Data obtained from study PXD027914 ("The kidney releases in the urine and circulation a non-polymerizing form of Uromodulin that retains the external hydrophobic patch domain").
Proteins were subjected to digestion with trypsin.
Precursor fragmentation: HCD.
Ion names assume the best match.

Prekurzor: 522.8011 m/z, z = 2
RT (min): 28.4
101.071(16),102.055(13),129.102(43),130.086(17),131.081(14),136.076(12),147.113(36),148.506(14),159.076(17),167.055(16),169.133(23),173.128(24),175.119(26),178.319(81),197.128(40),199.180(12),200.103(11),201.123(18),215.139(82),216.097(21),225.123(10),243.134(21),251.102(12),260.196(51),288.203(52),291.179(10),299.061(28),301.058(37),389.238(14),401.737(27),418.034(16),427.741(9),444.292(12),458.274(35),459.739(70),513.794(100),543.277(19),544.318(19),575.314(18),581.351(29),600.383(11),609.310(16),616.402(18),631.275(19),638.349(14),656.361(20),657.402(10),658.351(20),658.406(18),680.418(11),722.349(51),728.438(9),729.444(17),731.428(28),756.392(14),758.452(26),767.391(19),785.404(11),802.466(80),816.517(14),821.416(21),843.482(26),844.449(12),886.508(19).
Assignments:
102.055	a1+
129.102	y1-H2O+
130.086	y1-NH3+
147.113	y1+
215.139	a2+
225.123	b2-H2O+
243.134	b2+
260.196	y2+
389.238	y3+
401.737	y7++
458.274	y8++
513.794	parent-H2O++
616.402	y5+
638.349	b6-H2O+
656.361	b6+
731.428	y6+
767.391	b7-H2O+
785.404	b7+
802.466	y7+
Interpretation: ELADKVELK
Reliability: 99%
Could also be: none found
Chemical formula: C46H81N11O16
Calculated mass: 1043.5863 Da
Explained intensity: 39%
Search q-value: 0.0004